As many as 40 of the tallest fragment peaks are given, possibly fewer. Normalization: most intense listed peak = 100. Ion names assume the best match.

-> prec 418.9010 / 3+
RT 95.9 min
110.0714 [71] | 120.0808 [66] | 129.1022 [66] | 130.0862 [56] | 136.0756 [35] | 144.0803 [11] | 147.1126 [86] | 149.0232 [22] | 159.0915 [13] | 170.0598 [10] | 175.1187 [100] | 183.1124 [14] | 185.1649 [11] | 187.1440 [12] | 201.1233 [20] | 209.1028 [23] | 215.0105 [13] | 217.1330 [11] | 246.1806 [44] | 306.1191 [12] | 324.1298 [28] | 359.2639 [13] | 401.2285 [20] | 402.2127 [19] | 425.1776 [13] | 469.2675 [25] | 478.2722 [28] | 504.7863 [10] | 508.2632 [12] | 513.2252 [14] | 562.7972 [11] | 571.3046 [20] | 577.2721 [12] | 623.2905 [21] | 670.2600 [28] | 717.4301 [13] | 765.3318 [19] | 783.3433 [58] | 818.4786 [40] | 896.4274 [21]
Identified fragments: -
Assignment: unknown
Neutral mass: 1253.681 Da

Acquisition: The sample: organism: microbial mat metagenome (Epsilon- and Gammaproteobacteria); material: filamentous microbial biofilm; setting: shallow-water marine gas vent, about 3 m depth; extract: total protein, Laemmli buffer and urea, in-gel trypsin digest; method: label-free nanoLC-MS/MS, C18, Q Exactive HF, data-dependent acquisition. The peptides come from proteins digested with trypsin.